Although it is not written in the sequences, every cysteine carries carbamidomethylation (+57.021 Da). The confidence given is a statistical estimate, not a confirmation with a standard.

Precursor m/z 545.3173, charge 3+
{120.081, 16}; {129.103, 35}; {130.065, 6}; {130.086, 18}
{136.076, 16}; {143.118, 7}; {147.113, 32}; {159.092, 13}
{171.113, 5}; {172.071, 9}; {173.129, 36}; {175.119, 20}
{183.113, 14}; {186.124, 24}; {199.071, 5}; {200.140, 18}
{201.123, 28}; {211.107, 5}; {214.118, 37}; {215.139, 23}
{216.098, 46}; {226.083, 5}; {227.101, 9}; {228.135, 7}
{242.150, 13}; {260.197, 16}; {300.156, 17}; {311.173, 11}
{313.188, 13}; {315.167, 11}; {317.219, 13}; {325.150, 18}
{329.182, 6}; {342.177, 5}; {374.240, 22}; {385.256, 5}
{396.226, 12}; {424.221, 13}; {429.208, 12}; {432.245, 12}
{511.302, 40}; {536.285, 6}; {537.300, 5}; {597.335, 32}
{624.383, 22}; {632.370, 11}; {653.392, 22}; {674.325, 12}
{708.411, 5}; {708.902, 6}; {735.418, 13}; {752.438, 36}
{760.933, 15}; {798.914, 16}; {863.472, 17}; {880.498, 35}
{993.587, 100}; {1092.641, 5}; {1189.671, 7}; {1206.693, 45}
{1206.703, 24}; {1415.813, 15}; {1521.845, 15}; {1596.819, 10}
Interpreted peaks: 993.587 (y8), 216.098 (internal-SQ), 1206.693 (y10), 511.302 (y4), 214.118 (internal-VN), 173.129 (a2), 752.438 (y6), 129.103 (y1-H2O), 880.498 (y7), 147.113 (y1), 201.123 (b2), 186.124 (internal-VN-CO), 624.383 (y5), 374.240 (y3), 200.140 (internal-QV-CO), 130.086 (y1-NH3), 863.472 (y7-NH3), 260.197 (y2), 760.933 (y13^2), 183.113 (b2-H2O), 735.418 (y6-NH3), 313.188 (internal-VNV), 242.150 (internal-LQ), 432.245 (y7-NH3^2), 429.208 (internal-SQVN), 311.173 (b3-H2O), 315.167 (internal-SQV), 228.135 (internal-QV), 1189.671 (y10-NH3), 708.902 (y12-NH3^2), 329.182 (b3), 342.177 (internal-QVN)
First choice: LSQVNVLQQLHNLK (confident)
Bond coverage: 12 of 13 | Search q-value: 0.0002 | Protein: Carbonic anhydrase (NEMVEDRAFT_v1g186479, A7S717) | Position in protein: 177-190 | Neutral mass: 1632.930 Da | Residues the ladder does not order: N5-V6

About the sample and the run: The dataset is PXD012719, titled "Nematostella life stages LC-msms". Organism(s): Nematostella vectensis. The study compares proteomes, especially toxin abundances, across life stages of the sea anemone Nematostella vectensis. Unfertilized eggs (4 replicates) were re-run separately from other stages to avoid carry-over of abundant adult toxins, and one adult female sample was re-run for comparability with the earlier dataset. Protein digestion was performed with trypsin. Acquisition instrument: Q Exactive. Peaks come from MaxQuant's processed lists, in which most multiply charged fragments are given as 1+.